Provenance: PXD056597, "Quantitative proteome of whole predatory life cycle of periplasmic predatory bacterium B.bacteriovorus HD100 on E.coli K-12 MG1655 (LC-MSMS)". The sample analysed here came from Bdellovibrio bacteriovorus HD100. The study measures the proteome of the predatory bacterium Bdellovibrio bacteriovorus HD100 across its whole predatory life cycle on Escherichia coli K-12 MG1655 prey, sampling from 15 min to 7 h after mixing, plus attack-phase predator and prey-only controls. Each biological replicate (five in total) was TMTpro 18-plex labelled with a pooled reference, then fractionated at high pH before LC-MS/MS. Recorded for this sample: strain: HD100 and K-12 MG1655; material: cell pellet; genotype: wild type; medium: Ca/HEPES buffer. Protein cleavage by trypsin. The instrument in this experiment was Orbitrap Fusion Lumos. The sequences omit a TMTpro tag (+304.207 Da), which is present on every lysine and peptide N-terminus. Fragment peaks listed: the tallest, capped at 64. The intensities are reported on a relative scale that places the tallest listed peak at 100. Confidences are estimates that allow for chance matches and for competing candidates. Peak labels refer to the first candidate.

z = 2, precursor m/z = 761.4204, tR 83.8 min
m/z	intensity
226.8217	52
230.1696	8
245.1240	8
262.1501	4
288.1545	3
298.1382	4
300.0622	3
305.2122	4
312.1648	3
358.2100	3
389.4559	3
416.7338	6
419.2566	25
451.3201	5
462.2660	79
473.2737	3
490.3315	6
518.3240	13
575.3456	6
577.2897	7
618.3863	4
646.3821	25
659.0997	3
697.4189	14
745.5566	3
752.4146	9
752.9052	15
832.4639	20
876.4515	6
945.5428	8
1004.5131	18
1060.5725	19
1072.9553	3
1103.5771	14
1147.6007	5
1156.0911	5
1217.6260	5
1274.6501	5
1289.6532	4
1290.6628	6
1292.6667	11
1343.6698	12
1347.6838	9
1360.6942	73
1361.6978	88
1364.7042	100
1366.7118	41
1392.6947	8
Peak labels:
- 262.1501: y2 +SR
- 462.2660: y4 +SL
- 577.2897: y5 +D
- 876.4515: y7 +WL
- 1004.5131: y9 +GA
- 1103.5771: y10 +V
- 419.2566: b1 +N
- 518.3240: b2 +V
- 575.3456: b3 +G
- 646.3821: b4 +A
- 832.4639: b5 +W
- 945.5428: b6 +L
- 1060.5725: b7 +D
- 1147.6007: b8 +S
- 245.1240: y2-17
- 358.2100: y3-17
- 490.3315: a2
- 618.3863: a4
- 752.4146: precursor-18^2
- 752.9052: precursor-17^2
- 288.1545: SLS internal
- 305.2122: tag ion
Peptide call: NVGAWLDSLSR
Reliability: near certain
Modifications: only the fixed ones | Formula: C61[13C]7H109N17[15N]2O20 | Monoisotopic mass: 1520.8272 Da | Cleavages seen: 9 of 10 | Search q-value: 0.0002 | Source protein: GTPase HflX (hflX, Q6MM17) | Residues: 141-151 | Species: Bdellovibrio bacteriovorus | Residues the ladder does not order: S10-R11